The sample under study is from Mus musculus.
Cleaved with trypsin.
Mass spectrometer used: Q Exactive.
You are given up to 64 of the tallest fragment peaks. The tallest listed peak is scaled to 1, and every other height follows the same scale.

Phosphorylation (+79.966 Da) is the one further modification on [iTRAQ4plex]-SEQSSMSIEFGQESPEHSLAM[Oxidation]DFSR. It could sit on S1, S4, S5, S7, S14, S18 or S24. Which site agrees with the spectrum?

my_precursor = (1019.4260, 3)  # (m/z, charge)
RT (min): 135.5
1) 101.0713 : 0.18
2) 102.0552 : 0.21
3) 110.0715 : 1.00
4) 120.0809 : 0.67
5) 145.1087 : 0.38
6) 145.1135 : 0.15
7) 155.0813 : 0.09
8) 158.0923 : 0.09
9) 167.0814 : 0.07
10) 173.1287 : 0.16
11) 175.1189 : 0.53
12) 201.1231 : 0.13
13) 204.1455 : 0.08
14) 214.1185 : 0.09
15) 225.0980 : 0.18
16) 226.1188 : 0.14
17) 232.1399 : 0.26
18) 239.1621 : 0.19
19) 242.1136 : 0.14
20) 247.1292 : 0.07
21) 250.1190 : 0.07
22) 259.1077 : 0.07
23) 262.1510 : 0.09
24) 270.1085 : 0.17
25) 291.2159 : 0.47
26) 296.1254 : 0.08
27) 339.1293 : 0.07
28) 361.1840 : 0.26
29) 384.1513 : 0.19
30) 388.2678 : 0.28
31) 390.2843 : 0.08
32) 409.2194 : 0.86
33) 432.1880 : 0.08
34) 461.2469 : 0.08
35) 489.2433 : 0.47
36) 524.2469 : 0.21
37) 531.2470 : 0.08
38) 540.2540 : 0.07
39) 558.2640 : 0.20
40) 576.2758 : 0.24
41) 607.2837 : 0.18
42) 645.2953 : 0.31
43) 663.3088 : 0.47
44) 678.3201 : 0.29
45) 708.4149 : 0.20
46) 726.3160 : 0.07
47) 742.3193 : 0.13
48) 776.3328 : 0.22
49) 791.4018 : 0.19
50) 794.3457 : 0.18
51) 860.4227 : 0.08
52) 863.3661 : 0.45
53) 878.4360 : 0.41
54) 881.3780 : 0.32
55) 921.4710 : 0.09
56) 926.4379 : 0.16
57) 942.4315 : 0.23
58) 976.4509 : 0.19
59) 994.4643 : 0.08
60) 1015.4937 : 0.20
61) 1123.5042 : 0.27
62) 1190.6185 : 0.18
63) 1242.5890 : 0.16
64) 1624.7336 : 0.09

site: S14 | peptide: [iTRAQ4plex]-SEQSSMSIEFGQES[Phospho]PEHSLAM[Oxidation]DFSR. Judged by y9++ at 540.2540 and y8 at 942.4315, the fit is to S14 and not to S18. The ions b7 at 881.3780, b8 at 994.4643 and b9 at 1123.5042 fit S14 and not S7. Evidence: b5 at 663.3088, b7 at 881.3780 and b9 at 1123.5042. Fits S14. Does not fit S5.

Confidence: 0.95
Fragment ions: 175.1189 [y1], 262.1510 [y2], 409.2194 [y3], 524.2469 [y4], 742.3193 [y6], 942.4315 [y8], 540.2540 [y9++], 232.1399 [b1], 361.1840 [b2], 489.2433 [b3], 576.2758 [b4], 663.3088 [b5], 794.3457 [b6], 881.3780 [b7], 994.4643 [b8], 1123.5042 [b9], 158.0923 [y1-NH3], 607.2837 [y5-CH4SO], 678.3201 [y6-CH4SO], 791.4018 [y7-CH4SO], 878.4360 [y8-CH4SO], 1015.4937 [y9-CH4SO], 531.2470 [y9-H2O++], 558.2640 [b4-H2O], 645.2953 [b5-H2O], 776.3328 [b6-H2O], 863.3661 [b7-H2O], 976.4509 [b8-H2O], 204.1455 [a1], 461.2469 [a3], 173.1287 [int SI-CO], 201.1231 [int SI], 225.0980 [int HS], 101.0713 [imm(Q)], 102.0552 [imm(E)], 110.0715 [imm(H)], 120.0809 [imm(F)], 145.1087 [tag ion]